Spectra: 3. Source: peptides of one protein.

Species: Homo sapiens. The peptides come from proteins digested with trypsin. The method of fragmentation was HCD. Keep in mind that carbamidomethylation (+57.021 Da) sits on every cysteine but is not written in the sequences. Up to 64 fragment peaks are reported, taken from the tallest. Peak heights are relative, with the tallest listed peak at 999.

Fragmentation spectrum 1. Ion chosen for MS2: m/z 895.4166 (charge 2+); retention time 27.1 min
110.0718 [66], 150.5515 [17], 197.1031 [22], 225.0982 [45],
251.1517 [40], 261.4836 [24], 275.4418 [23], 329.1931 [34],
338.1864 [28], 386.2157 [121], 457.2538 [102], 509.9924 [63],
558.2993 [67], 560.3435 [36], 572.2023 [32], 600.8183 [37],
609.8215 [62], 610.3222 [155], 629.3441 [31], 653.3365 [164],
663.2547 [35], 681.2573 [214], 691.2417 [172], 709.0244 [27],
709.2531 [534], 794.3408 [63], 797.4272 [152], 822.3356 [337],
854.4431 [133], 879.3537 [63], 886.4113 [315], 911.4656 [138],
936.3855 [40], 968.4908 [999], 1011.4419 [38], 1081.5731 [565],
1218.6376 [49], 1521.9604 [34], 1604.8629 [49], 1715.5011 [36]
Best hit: (-17.03)-QNSGDSHLGGGPAATAGGPR
Reliability: near certain
Interpreted peaks: 110.0718 [imm(H)], 197.1031 [internal SH-28], 225.0982 [internal SH], 251.1517 [internal HL], 329.1931 [y3], 386.2157 [y4], 457.2538 [y5], 558.2993 [y6], 572.2023 [b6], 600.8183 [y14-18(2+)], 609.8215 [y14(2+)], 629.3441 [y7], 653.3365 [y15(2+)], 681.2573 [a7], 691.2417 [b7-18], 709.2531 [b7], 794.3408 [a8], 797.4272 [y9], 822.3356 [b8], 854.4431 [y10], 879.3537 [b9], 886.4113 [parent-18(2+)], 911.4656 [y11], 936.3855 [b10], 968.4908 [y12], 1081.5731 [y13], 1218.6376 [y14]

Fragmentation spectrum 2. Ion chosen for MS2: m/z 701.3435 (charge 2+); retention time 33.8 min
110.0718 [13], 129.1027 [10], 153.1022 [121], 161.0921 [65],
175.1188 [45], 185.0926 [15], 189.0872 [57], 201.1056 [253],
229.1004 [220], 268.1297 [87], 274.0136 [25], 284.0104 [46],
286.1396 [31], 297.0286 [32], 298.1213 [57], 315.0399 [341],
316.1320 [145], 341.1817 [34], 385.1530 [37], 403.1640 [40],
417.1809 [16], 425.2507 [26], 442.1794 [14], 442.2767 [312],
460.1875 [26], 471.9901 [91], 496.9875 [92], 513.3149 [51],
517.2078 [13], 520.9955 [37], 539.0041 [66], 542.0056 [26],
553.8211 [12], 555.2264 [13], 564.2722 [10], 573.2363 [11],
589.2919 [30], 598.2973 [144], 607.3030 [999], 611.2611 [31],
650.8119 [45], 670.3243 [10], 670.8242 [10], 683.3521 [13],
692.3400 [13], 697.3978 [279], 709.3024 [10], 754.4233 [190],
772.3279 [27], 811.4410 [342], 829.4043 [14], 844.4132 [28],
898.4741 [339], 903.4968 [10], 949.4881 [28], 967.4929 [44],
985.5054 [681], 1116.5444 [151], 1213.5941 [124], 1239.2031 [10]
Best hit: TSPMSSGGPSAPGLR
Reliability: near certain
Interpreted peaks: 161.0921 [a2], 175.1188 [y1], 185.0926 [internal SP], 189.0872 [b2], 201.1056 [internal PM-28], 229.1004 [internal PM], 268.1297 [b3-18], 286.1396 [b3], 298.1213 [internal SPM-18], 316.1320 [internal SPM], 403.1640 [internal SPMS], 417.1809 [b4], 425.2507 [y4-17], 442.2767 [y4], 460.1875 [internal PMSSG], 513.3149 [y5], 517.2078 [internal PMSSGG], 573.2363 [b6-18], 598.2973 [y13-18(2+)], 607.3030 [y13(2+)], 692.3400 [parent-18(2+)], 697.3978 [y7], 754.4233 [y8], 811.4410 [y9], 898.4741 [y10], 967.4929 [y11-18], 985.5054 [y11], 1116.5444 [y12], 1213.5941 [y13]

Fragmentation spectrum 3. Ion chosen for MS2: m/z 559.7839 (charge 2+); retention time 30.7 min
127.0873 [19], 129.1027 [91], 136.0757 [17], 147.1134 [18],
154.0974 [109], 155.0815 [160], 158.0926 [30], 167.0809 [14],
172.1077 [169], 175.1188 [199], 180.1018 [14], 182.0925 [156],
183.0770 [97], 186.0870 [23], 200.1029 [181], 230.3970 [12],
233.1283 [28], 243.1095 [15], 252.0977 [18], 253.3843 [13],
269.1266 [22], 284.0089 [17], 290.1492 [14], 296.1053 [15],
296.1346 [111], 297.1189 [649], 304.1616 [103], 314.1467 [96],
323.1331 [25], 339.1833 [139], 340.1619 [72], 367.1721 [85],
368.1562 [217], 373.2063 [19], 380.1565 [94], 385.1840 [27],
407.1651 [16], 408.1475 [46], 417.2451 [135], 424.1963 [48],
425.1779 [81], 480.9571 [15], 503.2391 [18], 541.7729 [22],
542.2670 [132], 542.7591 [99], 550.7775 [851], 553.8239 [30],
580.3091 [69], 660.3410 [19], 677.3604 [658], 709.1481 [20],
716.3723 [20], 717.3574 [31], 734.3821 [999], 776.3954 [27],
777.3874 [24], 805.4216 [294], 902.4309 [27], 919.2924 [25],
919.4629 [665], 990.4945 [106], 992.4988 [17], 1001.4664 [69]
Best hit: QANAGPYLER
Reliability: near certain
Interpreted peaks: 127.0873 [internal GP-28], 136.0757 [imm(Y)], 155.0815 [internal GP], 158.0926 [y1-17], 172.1077 [a2], 175.1188 [y1], 182.0925 [b2-18], 183.0770 [b2-17], 186.0870 [internal AN], 200.1029 [b2], 243.1095 [internal NAG], 296.1346 [b3-18], 297.1189 [b3-17], 304.1616 [y2], 314.1467 [b3], 339.1833 [y5(2+)], 340.1619 [internal NAGP], 367.1721 [b4-18], 368.1562 [b4-17], 385.1840 [b4], 417.2451 [y3], 424.1963 [b5-18], 425.1779 [b5-17], 550.7775 [parent-18(2+)], 580.3091 [y4], 660.3410 [y5-17], 677.3604 [y5], 716.3723 [y6-18], 717.3574 [y6-17], 734.3821 [y6], 805.4216 [y7], 902.4309 [y8-17], 919.4629 [y8], 990.4945 [y9]

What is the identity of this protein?
Sex comb on midleg-like protein 4 (SCML4, Q8N228).

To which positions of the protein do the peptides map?
QANAGPYLER (103-112), QNSGDSHLGGGPAATAGGPR (272-291), TSPMSSGGPSAPGLR (292-306).

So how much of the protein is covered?
45 of 414 residues; coverage 11%.